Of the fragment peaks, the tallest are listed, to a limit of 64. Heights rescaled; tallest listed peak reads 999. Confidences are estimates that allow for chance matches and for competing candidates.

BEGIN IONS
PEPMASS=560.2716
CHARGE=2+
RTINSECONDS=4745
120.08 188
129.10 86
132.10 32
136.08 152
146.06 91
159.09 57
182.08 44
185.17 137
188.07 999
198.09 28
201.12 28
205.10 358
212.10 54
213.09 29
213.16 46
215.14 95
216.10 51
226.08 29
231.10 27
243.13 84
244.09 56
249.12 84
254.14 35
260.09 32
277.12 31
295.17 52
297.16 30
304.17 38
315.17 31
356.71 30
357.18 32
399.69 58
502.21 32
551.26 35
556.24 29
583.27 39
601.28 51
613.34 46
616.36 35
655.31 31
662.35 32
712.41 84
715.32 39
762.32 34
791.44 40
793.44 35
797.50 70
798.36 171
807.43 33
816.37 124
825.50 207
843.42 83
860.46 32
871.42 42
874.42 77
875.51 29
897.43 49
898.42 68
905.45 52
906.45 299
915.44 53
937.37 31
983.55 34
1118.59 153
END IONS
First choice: LESGDVNTVW
Probability: 99%
Modified residues: none
Chemical formula: C49H74N12O18
Theoretical neutral mass: 1118.5244 Da
Error: +3.8 ppm
Matched intensity: 26%
Source protein: Ras GTPase-activating-like protein IQGAP1 (IQGAP1, P46940)
Protein positions: 467-476
Organism: Homo sapiens
Observed mass: 1118.529 Da
Order not fixed by the main ion series: L1-E2, S3-D5
Marked peaks: 205.10 (y1) | 304.17 (y2) | 243.13 (b2) | 502.21 (b5) | 601.28 (b6) | 715.32 (b7) | 816.37 (b8) | 915.44 (b9) | 583.27 (b6-H2O) | 798.36 (b8-H2O) | 897.43 (b9-H2O) | 898.42 (b9-NH3) | 215.14 (a2) | 260.09 (internal-SGD) | 297.16 (internal-VNT-H2O) | 315.17 (internal-VNT) | 159.09 (imm(W))

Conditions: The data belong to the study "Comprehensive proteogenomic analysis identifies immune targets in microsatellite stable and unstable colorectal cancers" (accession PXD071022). The biological source of the sample is Homo sapiens. The experiment did not involve protease digestion of the sample. The instrument in this experiment was Orbitrap Ascend.